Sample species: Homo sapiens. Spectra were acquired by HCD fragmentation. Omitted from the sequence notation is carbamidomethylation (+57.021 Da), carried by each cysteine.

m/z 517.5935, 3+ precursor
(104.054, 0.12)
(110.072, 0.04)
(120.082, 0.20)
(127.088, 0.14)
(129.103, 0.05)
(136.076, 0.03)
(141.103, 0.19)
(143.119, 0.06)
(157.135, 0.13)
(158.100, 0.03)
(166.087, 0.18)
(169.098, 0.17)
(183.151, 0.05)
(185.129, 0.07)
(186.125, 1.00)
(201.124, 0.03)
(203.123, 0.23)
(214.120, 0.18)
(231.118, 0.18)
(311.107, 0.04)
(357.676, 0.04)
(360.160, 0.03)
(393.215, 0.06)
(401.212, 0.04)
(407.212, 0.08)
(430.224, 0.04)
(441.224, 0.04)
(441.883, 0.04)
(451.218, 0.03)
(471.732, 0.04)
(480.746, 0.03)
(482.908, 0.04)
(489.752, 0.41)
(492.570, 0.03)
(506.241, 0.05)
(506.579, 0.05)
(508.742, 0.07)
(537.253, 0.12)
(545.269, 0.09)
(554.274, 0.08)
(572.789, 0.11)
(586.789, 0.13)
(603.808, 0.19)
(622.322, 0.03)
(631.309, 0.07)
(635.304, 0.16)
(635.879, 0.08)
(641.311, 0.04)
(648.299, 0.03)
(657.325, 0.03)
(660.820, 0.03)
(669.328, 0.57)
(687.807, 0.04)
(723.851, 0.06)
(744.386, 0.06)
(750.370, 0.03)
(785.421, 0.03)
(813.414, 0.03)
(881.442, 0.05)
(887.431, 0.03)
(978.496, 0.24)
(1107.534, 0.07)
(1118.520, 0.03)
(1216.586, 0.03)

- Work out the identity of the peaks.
  y1 +F = 166.09; y4 +EGV = 451.22; y6 +RH = 744.39; y7 +H = 881.44; y7^2 = 441.22; y8 +P = 978.50; y8^2 = 489.75; y9 +E = 1107.53; y9^2 = 554.27; y10^2 +V = 603.81; y11^2 +M = 669.33; b2 +NV = 214.12; y8-H2O^2 = 480.75; y9-H2O^2 = 545.27; y11-NH3^2 = 660.82; a2 = 186.13; VM-CO internal = 203.12; VM internal = 231.12; MVE internal = 360.16; PHRHE internal = 657.33; Imm-M = 104.05; Imm-H = 110.07; Imm-F = 120.08

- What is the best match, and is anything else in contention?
  #1 NVMVEPHRHEGVF, 99%